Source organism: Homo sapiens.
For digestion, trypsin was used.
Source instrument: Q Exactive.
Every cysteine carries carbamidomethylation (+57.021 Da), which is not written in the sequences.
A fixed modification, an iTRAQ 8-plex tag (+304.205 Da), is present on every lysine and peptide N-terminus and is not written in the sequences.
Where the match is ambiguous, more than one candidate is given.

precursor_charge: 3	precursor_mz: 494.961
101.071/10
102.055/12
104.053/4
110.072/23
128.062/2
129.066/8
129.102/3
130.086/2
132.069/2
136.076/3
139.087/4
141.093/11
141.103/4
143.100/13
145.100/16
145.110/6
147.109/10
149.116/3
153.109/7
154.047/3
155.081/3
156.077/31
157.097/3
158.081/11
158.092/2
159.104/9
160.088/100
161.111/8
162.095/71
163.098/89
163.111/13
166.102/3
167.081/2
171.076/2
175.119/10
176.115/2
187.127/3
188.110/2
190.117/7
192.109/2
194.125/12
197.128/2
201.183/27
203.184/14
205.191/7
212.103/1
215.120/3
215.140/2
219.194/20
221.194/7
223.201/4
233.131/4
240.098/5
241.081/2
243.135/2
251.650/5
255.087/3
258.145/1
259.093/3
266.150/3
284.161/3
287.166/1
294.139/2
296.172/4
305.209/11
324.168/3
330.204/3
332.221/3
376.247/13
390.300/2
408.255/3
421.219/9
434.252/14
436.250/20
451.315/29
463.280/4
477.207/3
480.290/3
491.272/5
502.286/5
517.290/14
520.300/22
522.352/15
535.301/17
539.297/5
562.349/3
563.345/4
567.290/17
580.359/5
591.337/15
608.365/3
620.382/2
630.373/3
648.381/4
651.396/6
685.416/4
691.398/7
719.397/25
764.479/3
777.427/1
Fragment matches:
ion	m/z
y1	451.32
b5	719.40
b3	520.30
b4	591.34
y2	522.35
b1	376.25
imm(E)	102.06
tag ion	305.21
imm(Q)	101.07
a5	691.40
y3	651.40
b3-H2O	502.29
a4	563.35
b2	463.28
y4	764.48
Top candidate: ASGAQLEAK
Chance of being right: 90%
Molecular formula: C50[13C]14H111N17[15N]2O20 | Calculated mass: 1481.8663 Da | Share of listed intensity explained: 19% | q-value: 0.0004 | Source protein: Voltage-gated monoatomic cation channel TMEM109 (TMEM109, Q9BVC6) | Location: 207-215 | Species: Homo sapiens | Observed mass: 1481.861 Da